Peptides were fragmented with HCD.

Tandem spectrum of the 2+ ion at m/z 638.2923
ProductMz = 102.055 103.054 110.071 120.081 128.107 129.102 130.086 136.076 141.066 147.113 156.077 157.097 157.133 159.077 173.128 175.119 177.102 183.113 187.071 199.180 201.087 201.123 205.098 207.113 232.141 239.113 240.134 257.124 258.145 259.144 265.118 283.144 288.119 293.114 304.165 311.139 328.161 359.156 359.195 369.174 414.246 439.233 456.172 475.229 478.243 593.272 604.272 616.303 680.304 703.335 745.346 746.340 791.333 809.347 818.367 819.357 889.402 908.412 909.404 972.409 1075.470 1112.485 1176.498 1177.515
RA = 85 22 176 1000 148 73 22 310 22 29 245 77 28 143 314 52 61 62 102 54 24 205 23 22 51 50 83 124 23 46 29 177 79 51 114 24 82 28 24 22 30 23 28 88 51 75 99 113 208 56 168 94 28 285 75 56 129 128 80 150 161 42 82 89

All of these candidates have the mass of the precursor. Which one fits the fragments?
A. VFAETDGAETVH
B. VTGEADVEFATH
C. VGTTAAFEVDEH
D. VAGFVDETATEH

Chosen: B (VTGEADVEFATH).

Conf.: 90%
Labelled peaks: 102.06 imm. E | 110.07 imm. H | 120.08 imm. F | 141.07 int TG-H2O | 156.08 y1 | 159.08 int TG | 173.13 a2 | 183.11 b2-H2O | 187.07 int GE | 201.09 int EA | 201.12 b2 | 239.11 y2-H2O | 240.13 b3-H2O | 257.12 y2 | 258.15 b3 | 288.12 int TGE | 328.16 y3 | 359.16 int TGEA | 369.17 b4-H2O | 475.23 y4 | 604.27 y5 | 703.34 y6 | 818.37 y7 | 889.40 y8 | 1075.47 y10